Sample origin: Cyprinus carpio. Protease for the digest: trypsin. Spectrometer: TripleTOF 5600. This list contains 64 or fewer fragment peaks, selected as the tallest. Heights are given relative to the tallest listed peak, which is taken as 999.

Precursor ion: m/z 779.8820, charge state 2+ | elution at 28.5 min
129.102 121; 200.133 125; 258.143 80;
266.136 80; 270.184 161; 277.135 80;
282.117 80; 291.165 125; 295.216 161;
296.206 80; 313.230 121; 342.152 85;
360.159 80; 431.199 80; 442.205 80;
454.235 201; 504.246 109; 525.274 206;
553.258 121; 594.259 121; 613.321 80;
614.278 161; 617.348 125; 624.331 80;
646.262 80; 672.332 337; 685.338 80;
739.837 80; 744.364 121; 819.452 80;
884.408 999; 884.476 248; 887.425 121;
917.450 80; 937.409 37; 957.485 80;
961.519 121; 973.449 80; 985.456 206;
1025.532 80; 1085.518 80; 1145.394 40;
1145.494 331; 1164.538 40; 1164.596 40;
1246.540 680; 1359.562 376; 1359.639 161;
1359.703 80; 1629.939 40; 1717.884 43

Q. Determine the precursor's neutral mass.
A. Subtract 1.00728 from the m/z and multiply the result by 2: 1557.749 Da.

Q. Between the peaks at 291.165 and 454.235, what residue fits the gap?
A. Measured gap 163.070 versus residue mass 163.063: a match to tyrosine (Y).

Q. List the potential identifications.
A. AKLTC[+57.0215]TPDFAYGSK, very high

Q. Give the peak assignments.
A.
y1-H2O 129.102
y3 291.165
b3-H2O 295.216
y4 454.235
y5 525.274
PDFAY internal 594.259
y6 672.332
y13++ 744.364
y8 884.408
b8 887.425
y9 985.456
y10 1145.494
y11 1246.540
y12 1359.639

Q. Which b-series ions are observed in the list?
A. b8.

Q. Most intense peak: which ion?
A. m/z: 884.408 | Ion: y8 | Description: the last 8 residues (PDFAYGSK), charge 1+

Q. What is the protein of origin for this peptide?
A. peptidylprolyl isomerase (A0A8C1INI7), residues 152 to 165 (not unique: other genes encoding it, 7).

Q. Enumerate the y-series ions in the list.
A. y3, y4, y5, y6, y8, y9, y10, y11, y12 and y13.